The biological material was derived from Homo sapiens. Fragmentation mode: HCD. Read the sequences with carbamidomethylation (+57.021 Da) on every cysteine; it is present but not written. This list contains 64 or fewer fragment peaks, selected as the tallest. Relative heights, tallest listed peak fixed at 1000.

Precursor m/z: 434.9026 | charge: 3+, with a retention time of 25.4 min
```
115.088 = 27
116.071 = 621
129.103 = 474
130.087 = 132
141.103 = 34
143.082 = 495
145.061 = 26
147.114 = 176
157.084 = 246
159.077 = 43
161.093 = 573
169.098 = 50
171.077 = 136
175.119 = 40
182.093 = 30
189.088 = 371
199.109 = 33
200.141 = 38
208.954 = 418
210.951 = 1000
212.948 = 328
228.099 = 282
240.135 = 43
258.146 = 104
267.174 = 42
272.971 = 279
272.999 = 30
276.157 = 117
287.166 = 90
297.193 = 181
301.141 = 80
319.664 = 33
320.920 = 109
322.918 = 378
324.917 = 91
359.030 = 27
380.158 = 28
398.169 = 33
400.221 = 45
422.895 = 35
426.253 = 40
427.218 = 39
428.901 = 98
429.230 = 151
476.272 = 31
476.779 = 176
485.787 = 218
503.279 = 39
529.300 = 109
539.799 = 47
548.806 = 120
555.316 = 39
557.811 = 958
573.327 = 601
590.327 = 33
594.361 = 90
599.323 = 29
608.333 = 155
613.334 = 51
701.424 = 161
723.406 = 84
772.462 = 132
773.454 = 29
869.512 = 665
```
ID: STGSTPAKPTVEK, probability 99%
Formula: C55H95N15O21 | Theoretical neutral mass: 1301.6827 Da | Precursor mass error: +2.5 ppm | Matched intensity: 58% | From protein: m7GpppN-mRNA hydrolase (DCP2, Q8IU60) | Species: Homo sapiens | Precursor neutral mass: 1301.686 Da
Fragment assignments: 557.81 -> y11^2+ | 869.51 -> y8 | 573.33 -> y5 | 161.09 -> a2 | 129.10 -> y1-H2O | 189.09 -> b2 | 228.10 -> b3-H2O | 485.79 -> y9^2+ | 297.19 -> internal PAK | 476.78 -> y9-H2O^2+ | 147.11 -> y1 | 701.42 -> y6 | 608.33 -> y12^2+ | 429.23 -> precursor-NH3^3+ | 171.08 -> b2-H2O | 772.46 -> y7 | 130.09 -> y1-NH3 | 548.81 -> y11-H2O^2+ | 276.16 -> y2 | 529.30 -> y10^2+ | 258.15 -> y2-H2O | 428.90 -> precursor-H2O^3+ | 287.17 -> y5^2+ | 594.36 -> internal PAKPTV | 169.10 -> internal PA | 159.08 -> internal TG | 426.25 -> y8-H2O^2+ | 555.32 -> y5-H2O | 427.22 -> internal PTVE | 200.14 -> internal AK | 141.10 -> internal PA-CO | 199.11 -> internal TP | 476.27 -> y4 | 599.32 -> y12-H2O^2+ | 145.06 -> internal GS